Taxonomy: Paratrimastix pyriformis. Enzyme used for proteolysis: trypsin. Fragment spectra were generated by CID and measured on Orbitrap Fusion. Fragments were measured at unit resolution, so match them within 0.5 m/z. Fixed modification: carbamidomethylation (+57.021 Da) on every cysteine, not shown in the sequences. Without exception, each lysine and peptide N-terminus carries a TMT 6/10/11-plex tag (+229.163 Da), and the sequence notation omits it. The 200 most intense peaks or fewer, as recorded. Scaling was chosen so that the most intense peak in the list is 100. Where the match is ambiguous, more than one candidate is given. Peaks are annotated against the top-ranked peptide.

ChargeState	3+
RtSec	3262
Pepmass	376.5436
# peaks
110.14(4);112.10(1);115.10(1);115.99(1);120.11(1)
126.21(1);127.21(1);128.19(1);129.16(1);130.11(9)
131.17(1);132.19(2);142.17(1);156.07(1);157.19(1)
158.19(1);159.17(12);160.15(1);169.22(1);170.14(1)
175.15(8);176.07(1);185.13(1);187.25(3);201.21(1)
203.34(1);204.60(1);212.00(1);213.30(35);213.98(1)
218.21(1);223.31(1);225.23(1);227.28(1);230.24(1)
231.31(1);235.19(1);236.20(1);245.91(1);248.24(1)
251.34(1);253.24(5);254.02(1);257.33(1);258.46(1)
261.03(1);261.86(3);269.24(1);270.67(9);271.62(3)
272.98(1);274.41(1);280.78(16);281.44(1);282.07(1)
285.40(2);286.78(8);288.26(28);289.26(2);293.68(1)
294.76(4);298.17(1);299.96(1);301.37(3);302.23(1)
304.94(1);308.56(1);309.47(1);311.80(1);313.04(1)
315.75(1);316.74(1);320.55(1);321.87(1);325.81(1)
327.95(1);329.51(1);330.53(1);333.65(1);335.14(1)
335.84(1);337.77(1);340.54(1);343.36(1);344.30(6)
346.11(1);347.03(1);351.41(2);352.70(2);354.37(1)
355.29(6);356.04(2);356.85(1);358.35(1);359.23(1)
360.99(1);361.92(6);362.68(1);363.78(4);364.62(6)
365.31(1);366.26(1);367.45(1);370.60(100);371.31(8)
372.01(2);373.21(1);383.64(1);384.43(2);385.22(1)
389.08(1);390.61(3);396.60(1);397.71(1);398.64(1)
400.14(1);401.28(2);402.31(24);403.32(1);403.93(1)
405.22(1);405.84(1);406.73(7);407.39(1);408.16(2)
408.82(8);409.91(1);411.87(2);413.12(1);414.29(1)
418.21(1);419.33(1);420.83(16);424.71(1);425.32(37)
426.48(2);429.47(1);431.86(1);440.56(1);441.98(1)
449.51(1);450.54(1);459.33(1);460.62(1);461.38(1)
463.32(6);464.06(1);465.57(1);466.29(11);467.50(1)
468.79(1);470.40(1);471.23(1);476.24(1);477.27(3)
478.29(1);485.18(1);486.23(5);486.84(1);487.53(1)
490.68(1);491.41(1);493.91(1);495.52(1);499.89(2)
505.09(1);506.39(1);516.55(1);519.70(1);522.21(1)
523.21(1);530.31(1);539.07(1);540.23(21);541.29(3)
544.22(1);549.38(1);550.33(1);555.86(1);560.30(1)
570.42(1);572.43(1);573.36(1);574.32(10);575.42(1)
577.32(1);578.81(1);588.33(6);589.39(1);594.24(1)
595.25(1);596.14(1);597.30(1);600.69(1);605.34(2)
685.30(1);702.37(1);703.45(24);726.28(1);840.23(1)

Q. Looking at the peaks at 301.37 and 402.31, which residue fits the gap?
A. The gap comes to 100.94. The residue that fits is threonine (T), residue mass 101.05.

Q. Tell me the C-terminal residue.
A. R, that is, arginine.

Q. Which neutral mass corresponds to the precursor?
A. Neutral mass: 1126.609 Da; formula: (m/z − 1.00728) × 3.

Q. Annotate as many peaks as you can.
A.
y1 +R	175.15
y2 +L	288.26
y3 +H	425.32
y3^2	213.30
y4 +D	540.23
y4^2	270.67
y5^2 +W	363.78
b1 +A	301.37
b2 +T	402.31
b3 +W	588.33
b4 +D	703.45
b5^2 +H	420.83
b6^2 +L	477.27
precursor-H2O^3	370.60
imm(H)	110.14
imm(W)	159.17
b2+i	403.32
y3+i	426.48
y4+i	541.29
b3+i	589.39

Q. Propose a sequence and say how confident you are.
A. ATWDHLR 99%

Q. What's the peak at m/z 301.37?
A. The ion observed at m/z 301.37 is b1. It represents the first residue (A), charge 1+.

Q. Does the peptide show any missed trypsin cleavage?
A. It has none.

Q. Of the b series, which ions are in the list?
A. b1, b2, b3, b4, b5 and b6.

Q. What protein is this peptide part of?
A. Alpha-glucosidase 2 (PAPYR_2703, A0ABQ8UNW1), residues 525 to 531.